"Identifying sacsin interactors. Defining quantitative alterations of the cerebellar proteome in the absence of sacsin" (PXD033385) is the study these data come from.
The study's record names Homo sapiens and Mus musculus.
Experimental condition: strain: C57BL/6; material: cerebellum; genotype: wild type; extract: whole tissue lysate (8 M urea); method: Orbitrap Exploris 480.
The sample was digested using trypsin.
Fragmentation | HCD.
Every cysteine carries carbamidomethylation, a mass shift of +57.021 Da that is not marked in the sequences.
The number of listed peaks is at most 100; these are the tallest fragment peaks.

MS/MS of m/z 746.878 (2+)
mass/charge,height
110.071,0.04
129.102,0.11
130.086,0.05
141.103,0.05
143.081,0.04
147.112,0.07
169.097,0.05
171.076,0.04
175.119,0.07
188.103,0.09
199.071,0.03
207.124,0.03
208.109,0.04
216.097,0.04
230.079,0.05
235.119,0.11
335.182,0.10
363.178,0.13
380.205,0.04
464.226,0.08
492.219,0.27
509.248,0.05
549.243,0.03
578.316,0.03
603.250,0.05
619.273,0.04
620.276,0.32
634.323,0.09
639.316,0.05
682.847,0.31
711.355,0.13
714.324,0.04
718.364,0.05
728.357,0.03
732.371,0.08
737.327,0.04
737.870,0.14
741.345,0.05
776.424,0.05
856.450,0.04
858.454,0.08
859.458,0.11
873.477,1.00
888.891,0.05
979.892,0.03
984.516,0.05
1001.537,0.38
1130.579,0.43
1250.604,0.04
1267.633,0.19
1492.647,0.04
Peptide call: AGPHEQPSATTLQR - 99%
Matched intensity: 74%
Cleavages seen: 8 of 13
Protein match: Protein MTSS 2 (Mtss2, Q6P9S0)
Position in protein: 344-357
Species: Mus musculus
Precursor neutral mass: 1491.741 Da
Fragment ions: Imm-H (110.07); y1 (175.12); int(PH-28) (207.12); b3-18 (208.11); int(PH) (235.12); a4 (335.18); b4 (363.18); y7-17^2 (380.21); a5 (464.23); b5 (492.22); b6-17 (603.25); b6 (620.28); y11^2 (634.32); y12^2 (682.85); y13^2 (711.36); precursor-18^2 (737.87); y7 (776.42); y8-17 (856.45); y8 (873.48); y9-17 (984.52); y9 (1001.54); y10 (1130.58); y11-17 (1250.60); y11 (1267.63)